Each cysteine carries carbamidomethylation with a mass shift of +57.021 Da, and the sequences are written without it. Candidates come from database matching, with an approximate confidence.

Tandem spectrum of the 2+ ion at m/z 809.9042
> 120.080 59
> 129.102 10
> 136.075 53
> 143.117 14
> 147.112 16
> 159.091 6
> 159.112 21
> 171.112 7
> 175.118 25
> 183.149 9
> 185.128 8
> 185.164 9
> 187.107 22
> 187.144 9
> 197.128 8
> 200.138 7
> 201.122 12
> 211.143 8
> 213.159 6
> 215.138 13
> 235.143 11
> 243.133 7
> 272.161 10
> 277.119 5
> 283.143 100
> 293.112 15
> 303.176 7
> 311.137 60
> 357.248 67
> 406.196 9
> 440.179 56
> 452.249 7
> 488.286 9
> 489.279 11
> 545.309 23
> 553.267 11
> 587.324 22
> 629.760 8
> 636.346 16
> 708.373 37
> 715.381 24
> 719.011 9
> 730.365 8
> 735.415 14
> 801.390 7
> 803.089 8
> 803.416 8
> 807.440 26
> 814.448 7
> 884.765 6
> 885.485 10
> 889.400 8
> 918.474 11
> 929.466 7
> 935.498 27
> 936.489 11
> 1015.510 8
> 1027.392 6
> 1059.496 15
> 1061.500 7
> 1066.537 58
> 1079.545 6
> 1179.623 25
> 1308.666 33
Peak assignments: 147.11 y1, 357.25 y3, 488.29 y4, 545.31 y5, 708.37 y6, 807.44 y7, 935.50 y8, 1066.54 y9, 1179.62 y10, 1308.67 y11, 311.14 b2, 440.18 b3, 553.27 b4, 129.10 y1-H2O, 918.47 y8-NH3, 283.14 a2, 801.39 precursor-NH3++, 183.15 int(PL-CO), 211.14 int(PL), 215.14 int(EI-CO), 243.13 int(EI), 293.11 int(YE), 406.20 int(YEI), 120.08 F immonium, 136.08 Y immonium
Best hit: FYEIMQVYGMPLK
Chance of being right: 99%
Alternatives: none found
Mods: none
Formula: C77H115N15O19S2
Mass error: +0.2 ppm
Cleavages seen: 10 of 12
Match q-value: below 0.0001
Residues whose order the peaks leave open: F1-Y2, P11-L12

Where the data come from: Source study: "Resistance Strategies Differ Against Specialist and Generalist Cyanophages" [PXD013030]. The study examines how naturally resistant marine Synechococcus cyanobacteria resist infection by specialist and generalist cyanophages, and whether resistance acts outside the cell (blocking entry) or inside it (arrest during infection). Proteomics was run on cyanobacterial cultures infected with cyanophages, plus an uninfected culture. Sample details: organism: Synechococcus; treatment: cyanophage infection. The sample was digested using trypsin. Measured on Q Exactive (HCD).